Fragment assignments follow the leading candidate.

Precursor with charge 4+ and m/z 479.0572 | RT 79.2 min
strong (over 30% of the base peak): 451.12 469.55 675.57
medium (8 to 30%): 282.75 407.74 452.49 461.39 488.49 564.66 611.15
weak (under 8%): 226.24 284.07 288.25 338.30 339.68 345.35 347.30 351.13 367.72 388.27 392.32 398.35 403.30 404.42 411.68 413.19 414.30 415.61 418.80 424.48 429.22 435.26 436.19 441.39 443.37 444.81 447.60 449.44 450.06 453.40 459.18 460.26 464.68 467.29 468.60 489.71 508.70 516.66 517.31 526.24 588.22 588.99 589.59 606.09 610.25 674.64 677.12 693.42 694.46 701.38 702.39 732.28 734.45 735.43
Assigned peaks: 282.75 -> y2++ | 418.80 -> b2++ | 451.12 -> y1+ | 469.55 -> b3++ | 564.66 -> y2+ | 611.15 -> b5++ | 675.57 -> b6++ | 693.42 -> y3+ | 694.46 -> y3+ M+1
Interpretation: [TMTpro]-VK[TMTpro]TPWELK[TMTpro] [fairly confident, 95%]
Modified residues: a TMTpro tag on the N-terminus, a TMTpro tag on K2 and a TMTpro tag on K8
Error: +1.5 ppm
Precursor neutral mass: 1912.200 Da
Order not fixed by the main ion series: V1-K2, P4-W5

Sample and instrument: This sample is of Mus musculus origin. Recorded for this sample: material: retina; mixed conditions: nine mouse strains at 4, 12 and 18 months, both sexes, plus pooled carrier channel. Digest: trypsin. The spectra come from Orbitrap Eclipse, and fragmentation was by CID. Fragment masses are of low resolution, good to about 0.5 m/z.